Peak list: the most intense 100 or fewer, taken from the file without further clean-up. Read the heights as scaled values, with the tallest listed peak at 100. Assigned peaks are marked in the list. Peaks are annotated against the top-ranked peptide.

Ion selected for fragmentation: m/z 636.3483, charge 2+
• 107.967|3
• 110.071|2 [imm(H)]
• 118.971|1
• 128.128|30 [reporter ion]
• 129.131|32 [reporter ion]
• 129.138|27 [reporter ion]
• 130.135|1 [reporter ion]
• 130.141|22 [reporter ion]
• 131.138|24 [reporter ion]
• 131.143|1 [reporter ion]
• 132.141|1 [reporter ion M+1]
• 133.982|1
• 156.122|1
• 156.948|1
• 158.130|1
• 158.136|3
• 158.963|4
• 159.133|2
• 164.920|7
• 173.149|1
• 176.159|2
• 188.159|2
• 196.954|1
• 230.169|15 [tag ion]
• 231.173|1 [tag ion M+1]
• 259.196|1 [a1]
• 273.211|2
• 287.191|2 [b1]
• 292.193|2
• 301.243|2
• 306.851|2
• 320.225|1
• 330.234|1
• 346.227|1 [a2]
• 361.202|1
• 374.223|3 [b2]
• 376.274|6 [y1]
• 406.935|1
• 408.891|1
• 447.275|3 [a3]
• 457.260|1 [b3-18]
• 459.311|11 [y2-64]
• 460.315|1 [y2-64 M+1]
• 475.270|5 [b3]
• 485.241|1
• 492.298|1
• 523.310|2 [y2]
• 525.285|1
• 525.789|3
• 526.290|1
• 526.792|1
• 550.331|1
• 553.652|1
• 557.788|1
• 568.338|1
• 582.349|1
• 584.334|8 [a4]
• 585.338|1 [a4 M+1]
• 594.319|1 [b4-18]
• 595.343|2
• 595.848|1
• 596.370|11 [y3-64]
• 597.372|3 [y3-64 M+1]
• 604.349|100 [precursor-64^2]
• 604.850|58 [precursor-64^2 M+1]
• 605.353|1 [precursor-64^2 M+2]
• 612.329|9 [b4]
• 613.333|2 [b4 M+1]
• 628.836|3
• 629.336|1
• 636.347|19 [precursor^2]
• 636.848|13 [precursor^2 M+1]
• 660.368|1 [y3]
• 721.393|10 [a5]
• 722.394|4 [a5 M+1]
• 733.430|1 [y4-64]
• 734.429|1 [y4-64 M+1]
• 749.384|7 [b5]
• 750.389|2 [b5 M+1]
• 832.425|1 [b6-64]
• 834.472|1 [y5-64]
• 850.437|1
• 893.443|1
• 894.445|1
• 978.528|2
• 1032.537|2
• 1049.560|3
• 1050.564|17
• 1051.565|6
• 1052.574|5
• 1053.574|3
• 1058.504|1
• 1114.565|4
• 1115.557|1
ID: (+229.16)-GSTHHM(+15.99)K(+229.16)
How sure: almost certain, 99%
Molecular formula: C48[13C]8H92N14[15N]2O15S; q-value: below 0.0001; Observed mass: 1270.682 Da

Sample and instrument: Sample from Mus musculus. Recorded for this sample: material: CD4+ T cell blasts; extract: streptavidin affinity purification; mixed: p110δ-AviTag vs control pull-down, unstimulated vs TCR-stimulated. Peptides were generated by digestion with trypsin. The instrument in this experiment was Q Exactive Plus; ions were fragmented by HCD.